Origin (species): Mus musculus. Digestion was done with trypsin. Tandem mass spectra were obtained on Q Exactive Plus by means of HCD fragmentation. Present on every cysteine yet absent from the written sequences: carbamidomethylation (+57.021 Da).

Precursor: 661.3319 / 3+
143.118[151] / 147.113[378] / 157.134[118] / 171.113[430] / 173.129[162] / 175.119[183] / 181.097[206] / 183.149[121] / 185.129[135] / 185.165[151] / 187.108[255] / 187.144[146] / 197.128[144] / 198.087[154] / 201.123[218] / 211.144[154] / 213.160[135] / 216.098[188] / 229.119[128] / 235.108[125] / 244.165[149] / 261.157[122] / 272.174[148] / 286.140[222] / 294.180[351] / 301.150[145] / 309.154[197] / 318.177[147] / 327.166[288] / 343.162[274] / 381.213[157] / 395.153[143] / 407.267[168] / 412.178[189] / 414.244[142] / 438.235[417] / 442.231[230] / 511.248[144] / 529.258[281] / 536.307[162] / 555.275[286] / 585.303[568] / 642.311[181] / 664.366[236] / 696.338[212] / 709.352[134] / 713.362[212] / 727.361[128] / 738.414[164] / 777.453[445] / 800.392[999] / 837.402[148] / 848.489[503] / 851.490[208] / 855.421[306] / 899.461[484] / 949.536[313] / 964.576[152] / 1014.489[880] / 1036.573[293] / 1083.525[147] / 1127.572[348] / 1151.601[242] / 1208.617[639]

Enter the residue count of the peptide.
Its length is 19 residues.

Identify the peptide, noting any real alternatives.
LGGDVSPTQIDVSQFGSFK
Estimated confidence: firm, 99%
Alternatives: none

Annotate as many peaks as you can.
ion	m/z
a2	143.12
y1	147.11
b2	171.11
int. VS	187.11
int. SQ-H2O	198.09
int. ID-CO	201.12
int. SQ	216.10
int. ID	229.12
int. SF	235.11
int. SPT	286.14
y2	294.18
int. PTQ-H2O	309.15
int. PTQ	327.17
b4	343.16
y3	381.21
y4	438.24
b5	442.23
b6-H2O	511.25
b6	529.26
int. PTQID	555.28
y5	585.30
y6-NH3	696.34
b8-H2O	709.35
y6	713.36
b8	727.36
y7	800.39
b9-H2O	837.40
b9	855.42
y8	899.46
y9	1014.49
b11	1083.53
y10	1127.57

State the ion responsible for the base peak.
Ion y7 is the peak at m/z 800.392: the last 7 residues (SQFGSFK), charge 1+.